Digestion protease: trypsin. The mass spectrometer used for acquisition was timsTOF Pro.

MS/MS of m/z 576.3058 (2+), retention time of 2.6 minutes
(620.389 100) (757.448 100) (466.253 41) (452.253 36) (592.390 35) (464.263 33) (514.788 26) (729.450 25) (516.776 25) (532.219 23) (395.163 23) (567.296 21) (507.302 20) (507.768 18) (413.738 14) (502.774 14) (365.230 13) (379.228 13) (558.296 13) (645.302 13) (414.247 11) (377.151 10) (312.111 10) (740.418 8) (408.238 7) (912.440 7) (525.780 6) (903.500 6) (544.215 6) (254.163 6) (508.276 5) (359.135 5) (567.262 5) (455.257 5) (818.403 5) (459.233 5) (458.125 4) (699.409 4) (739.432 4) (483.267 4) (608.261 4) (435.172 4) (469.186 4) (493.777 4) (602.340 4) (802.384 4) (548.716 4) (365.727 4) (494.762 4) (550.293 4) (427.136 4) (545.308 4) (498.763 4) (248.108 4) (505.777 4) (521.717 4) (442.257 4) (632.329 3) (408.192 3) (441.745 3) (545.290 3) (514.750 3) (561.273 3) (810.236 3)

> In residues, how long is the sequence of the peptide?
The peptide has 10 residues.

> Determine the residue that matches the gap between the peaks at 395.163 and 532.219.
A difference of 137.056 is observed; it matches histidine (H), residue mass 137.059.

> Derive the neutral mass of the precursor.
Multiplying (m/z − 1.00728) by 2 gives a neutral mass of 1150.597 Da.

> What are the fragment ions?
254.163 b2; 312.111 int. HC[Propionamide]; 377.151 y3-H2O; 379.228 b7^2; 395.163 y3; 408.238 b4; 466.253 b8^2; 507.302 b5; 507.768 b9-H2O^2; 516.776 b9^2; 532.219 y4; 567.296 parent-H2O^2; 592.390 a6; 620.389 b6; 645.302 y5; 729.450 a7; 739.432 b7-H2O; 740.418 b7-NH3; 757.448 b7

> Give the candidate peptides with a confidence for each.
RPPGVLHC[Propionamide]TT
Confidence: confident, 99%

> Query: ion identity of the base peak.
m/z 620.389, ion b6, the first 6 residues (RPPGVL), charge 1+.

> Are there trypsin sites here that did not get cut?
No, none.

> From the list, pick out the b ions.
b2, b4, b5, b6, b7, b8 and b9.